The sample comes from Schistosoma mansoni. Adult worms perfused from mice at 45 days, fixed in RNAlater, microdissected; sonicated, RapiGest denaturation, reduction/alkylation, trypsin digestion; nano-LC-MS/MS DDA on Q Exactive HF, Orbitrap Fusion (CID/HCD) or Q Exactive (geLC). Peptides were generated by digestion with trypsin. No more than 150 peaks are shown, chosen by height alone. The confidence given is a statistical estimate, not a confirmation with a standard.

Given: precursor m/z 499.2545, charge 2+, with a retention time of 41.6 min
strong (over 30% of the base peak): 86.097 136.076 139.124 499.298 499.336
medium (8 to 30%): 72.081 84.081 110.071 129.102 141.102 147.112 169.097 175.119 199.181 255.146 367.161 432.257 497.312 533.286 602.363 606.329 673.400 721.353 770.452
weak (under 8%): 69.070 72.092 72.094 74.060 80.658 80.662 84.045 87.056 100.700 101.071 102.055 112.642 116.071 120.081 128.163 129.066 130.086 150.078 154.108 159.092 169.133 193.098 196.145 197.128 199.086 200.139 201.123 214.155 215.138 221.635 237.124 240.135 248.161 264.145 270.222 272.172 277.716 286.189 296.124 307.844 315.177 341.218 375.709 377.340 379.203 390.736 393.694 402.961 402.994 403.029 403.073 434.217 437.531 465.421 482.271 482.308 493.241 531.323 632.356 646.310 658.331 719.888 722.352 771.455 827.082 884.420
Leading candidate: IYDLGGMTK
Certainty: 0.99
Bond coverage: 7 of 8; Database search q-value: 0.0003; Stretches of unproven order: none
Peak identities:
74.060 → Imm-T
84.081 → Imm-K-NH3
86.097 → Imm-L/I
129.102 → y1-H2O
130.086 → y1-NH3
136.076 → Imm-Y
147.112 → y1
248.161 → y2
379.203 → y3
493.241 → y5
606.329 → y6
721.353 → y7
722.352 → y7 M+1
884.420 → y8
Probable second peptide in the scan: LLPAAVVASR, 2+, precursor 498.81. Ions: y1 175.119, y4 432.257, y5 531.323, y6 602.363, y7 673.400, y8 770.452